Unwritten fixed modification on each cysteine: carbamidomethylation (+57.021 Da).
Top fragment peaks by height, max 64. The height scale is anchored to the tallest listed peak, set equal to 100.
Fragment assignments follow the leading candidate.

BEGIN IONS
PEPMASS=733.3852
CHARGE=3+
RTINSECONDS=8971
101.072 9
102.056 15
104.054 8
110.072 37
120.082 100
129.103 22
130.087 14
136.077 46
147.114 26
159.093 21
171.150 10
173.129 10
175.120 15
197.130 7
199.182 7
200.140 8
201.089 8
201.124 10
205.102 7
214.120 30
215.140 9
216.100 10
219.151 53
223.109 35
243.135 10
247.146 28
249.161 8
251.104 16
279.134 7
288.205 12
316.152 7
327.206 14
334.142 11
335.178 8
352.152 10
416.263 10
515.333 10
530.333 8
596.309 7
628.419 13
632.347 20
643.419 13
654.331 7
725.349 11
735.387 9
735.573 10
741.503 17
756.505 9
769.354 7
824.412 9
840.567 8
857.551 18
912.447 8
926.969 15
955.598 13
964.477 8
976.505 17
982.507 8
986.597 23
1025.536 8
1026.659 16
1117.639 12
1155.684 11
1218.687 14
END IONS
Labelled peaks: y1 (147.114), y3 (335.178), y17^2+ (926.969), y18^2+ (976.505), b2 (247.146), b6 (632.347), b7 (769.354), y1-H2O (129.103), y1-NH3 (130.087), b9-NH3 (964.477), a2 (219.151), M immonium (104.054), H immonium (110.072), F immonium (120.082)
What it could be:
- FVVTANDVIHSFTIPSLGMK + a sodium ion in place of a proton (+21.982 Da) (site open): 0.40
Measured neutral mass: 2197.134 Da

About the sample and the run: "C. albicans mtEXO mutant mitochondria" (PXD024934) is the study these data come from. This one is from Candida albicans. The peptides come from proteins digested with trypsin. MS2 spectra: HCD, acquired on LTQ Orbitrap Elite.